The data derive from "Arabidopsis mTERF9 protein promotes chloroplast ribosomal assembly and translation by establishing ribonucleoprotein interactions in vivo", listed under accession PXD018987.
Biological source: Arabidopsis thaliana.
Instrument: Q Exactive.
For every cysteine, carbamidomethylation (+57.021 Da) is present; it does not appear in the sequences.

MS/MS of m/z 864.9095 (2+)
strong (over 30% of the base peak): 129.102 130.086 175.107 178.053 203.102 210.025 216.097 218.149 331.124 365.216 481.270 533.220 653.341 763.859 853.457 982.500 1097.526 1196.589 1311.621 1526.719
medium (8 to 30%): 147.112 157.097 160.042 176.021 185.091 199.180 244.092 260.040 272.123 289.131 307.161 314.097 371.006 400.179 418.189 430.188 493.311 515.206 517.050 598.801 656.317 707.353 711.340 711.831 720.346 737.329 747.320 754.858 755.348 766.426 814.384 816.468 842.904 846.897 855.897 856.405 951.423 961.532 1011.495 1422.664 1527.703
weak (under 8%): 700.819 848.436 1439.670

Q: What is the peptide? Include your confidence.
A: TTSQDVDESICKFAK [0.99]

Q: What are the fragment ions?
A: 129.102 is y1-H2O, 130.086 is y1-NH3, 147.112 is y1, 175.107 is a2, 185.091 is b2-H2O, 203.102 is b2, 216.097 is internal-SQ, 218.149 is y2, 244.092 is internal-QD, 272.123 is b3-H2O, 289.131 is internal-CK, 331.124 is internal-SQD, 365.216 is y3, 400.179 is b4-H2O, 418.189 is b4, 430.188 is internal-SQDV, 493.311 is y4, 515.206 is b5-H2O, 533.220 is b5, 598.801 is y10²⁺, 653.341 is y5, 656.317 is y11²⁺, 711.340 is y12-H2O²⁺, 711.831 is y12-NH3²⁺, 720.346 is y12²⁺, 747.320 is b7, 754.858 is y13-H2O²⁺, 755.348 is y13-NH3²⁺, 763.859 is y13²⁺, 766.426 is y6, 814.384 is y14²⁺, 853.457 is y7, 855.897 is parent-H2O²⁺, 856.405 is parent-H2O²⁺ isotope, 982.500 is y8, 1097.526 is y9, 1196.589 is y10, 1311.621 is y11, 1422.664 is y12-NH3, 1439.670 is y12, 1526.719 is y13, 1527.703 is y13 isotope

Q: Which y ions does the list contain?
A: y1, y2, y3, y4, y5, y6, y7, y8, y9, y10, y11, y12, y13 and y14.